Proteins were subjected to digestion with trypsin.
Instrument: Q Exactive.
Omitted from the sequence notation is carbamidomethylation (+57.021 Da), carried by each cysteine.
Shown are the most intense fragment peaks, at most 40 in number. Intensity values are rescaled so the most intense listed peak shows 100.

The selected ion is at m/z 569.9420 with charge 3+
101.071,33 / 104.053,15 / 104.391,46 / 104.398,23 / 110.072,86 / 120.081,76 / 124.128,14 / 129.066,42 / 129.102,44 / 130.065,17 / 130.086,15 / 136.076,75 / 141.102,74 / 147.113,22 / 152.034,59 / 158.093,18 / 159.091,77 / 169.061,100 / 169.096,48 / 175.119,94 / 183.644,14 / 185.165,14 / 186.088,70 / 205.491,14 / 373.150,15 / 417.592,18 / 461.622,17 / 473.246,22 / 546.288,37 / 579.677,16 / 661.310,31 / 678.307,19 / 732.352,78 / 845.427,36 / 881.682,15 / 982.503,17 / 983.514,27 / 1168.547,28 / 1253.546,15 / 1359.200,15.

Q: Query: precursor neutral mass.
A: Using (m/z − 1.00728) × 3, the mass is 1706.804 Da.

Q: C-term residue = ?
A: Arginine, symbol R.

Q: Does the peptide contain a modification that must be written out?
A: Negative.

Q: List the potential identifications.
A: GQPAWGEHLADELER
Posterior probability: 0.99

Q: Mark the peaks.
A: 169.061 (b2-NH3); 175.119 (y1); 110.072 (imm. H); 732.352 (y6); 159.091 (imm. W); 141.102 (int(PA-CO)); 186.088 (b2); 169.096 (int(PA)); 546.288 (y4); 845.427 (y7); 101.071 (imm. Q); 661.310 (y5); 1168.547 (y10); 158.093 (a2); 982.503 (y8); 373.150 (int(WGE))

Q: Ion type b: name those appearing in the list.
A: b2.

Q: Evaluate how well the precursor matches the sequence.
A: The expected m/z is 569.9410, making the error +1.7 ppm.

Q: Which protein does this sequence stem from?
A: Aminotransferase, class III (L490_0620, A0ABR4RNH0), residues 191 to 205.